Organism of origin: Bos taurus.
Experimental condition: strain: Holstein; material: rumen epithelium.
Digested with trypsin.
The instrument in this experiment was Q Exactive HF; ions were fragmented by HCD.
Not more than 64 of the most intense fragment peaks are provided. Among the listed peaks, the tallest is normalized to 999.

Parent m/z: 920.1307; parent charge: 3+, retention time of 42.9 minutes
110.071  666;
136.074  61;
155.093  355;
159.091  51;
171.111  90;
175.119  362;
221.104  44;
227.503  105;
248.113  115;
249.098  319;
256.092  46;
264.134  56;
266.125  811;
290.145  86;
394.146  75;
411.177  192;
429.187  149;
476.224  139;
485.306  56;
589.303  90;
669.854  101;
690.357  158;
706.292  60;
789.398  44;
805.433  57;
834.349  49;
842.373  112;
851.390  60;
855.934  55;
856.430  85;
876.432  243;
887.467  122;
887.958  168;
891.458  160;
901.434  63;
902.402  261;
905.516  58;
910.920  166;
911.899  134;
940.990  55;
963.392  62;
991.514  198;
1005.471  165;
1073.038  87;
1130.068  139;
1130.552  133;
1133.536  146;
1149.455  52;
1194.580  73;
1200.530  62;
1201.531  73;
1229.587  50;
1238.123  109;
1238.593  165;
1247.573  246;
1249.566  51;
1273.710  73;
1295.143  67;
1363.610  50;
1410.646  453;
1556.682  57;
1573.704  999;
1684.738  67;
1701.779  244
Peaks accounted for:
mz,ion
110.071,imm(H)
136.074,imm(Y)
171.111,b_2
175.119,y_1
669.854,y_11²⁺
855.934,y_15²⁺
856.430,y_15²⁺ iso1
891.458,y_16²⁺
940.990,y_17²⁺
991.514,y_18²⁺
1073.038,y_19²⁺
1130.068,y_20²⁺
1194.580,y_21²⁺
1229.587,y_22-NH3²⁺
1238.123,y_22²⁺
Best match: VALSENYTVASVADASLNYRPHPQR 0.90
Molecular formula: C120H188N36O39
Calculated mass: 2757.3834 Da
Explained intensity: 23%
Protein's organism: Bos taurus
Observed mass: 2757.370 Da
Looks chimeric with: HQYYNQEWTLWDR/2 at m/z 919.92, with b_2 266.125, y_2 290.145, b_3 429.187, y_3 476.224, y_5 690.357, b_5 706.292, b_6 834.349, y_6 876.432, b_7 963.392, y_7 1005.471, y_8 1133.536, y_9 1247.573, b_10 1363.610, y_10 1410.646, y_11 1573.704